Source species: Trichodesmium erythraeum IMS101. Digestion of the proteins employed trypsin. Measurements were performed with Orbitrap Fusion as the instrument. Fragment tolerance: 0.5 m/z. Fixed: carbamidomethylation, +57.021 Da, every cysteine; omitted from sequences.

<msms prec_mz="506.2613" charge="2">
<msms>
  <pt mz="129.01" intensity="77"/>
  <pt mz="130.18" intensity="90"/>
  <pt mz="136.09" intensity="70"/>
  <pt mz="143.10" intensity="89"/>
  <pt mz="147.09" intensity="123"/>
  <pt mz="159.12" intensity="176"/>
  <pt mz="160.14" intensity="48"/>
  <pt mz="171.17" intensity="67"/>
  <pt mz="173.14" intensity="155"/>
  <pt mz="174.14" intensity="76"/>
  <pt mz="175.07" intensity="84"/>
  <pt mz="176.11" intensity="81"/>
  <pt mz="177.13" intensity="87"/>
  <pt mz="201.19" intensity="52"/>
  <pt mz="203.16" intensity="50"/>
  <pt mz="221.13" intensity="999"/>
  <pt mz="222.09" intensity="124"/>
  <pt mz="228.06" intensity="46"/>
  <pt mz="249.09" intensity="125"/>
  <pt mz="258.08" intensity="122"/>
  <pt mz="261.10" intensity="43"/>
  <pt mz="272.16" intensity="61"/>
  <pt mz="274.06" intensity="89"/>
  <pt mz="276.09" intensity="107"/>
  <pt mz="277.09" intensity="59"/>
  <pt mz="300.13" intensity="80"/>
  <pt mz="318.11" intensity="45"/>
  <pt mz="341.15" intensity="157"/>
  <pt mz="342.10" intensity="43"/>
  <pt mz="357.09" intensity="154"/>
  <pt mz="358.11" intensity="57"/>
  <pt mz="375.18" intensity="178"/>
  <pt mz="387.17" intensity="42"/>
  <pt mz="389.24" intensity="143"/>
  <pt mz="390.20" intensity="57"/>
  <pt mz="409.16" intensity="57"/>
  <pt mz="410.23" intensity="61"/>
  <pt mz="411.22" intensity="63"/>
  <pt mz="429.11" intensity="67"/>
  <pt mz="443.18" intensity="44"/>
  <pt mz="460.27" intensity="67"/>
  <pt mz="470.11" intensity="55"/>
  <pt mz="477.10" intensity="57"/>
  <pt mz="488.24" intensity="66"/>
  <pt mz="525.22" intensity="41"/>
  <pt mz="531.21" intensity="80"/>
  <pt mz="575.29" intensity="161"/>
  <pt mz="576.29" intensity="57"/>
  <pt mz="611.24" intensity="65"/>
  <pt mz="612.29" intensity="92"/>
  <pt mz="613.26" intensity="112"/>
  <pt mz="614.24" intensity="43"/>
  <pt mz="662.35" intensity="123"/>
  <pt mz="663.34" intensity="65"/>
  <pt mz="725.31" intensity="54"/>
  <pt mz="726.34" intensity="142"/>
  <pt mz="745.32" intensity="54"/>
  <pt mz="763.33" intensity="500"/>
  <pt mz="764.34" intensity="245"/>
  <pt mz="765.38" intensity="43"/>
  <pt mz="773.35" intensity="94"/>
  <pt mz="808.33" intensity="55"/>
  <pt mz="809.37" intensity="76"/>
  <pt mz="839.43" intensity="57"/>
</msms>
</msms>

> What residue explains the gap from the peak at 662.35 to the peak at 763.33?
The residue matching the gap of 100.98 is threonine (T), residue mass 101.05.

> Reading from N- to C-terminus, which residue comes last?
It is lysine (K).

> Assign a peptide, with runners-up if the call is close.
TFTSWLEK - 0.99

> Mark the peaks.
{"221.13": "a2", "763.33": "y6", "764.34": "y6 isotope", "159.12": "imm. W", "575.29": "y4", "389.24": "y3", "249.09": "b2", "662.35": "y5", "147.09": "y1", "258.08": "y2-H2O", "276.09": "y2", "129.01": "y1-H2O", "663.34": "y5 isotope", "409.16": "a4", "576.29": "y4 isotope", "745.32": "y6-H2O"}

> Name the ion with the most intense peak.
Ion a2 is the peak at m/z 221.13: the first 2 residues (TF), charge 1+, minus CO.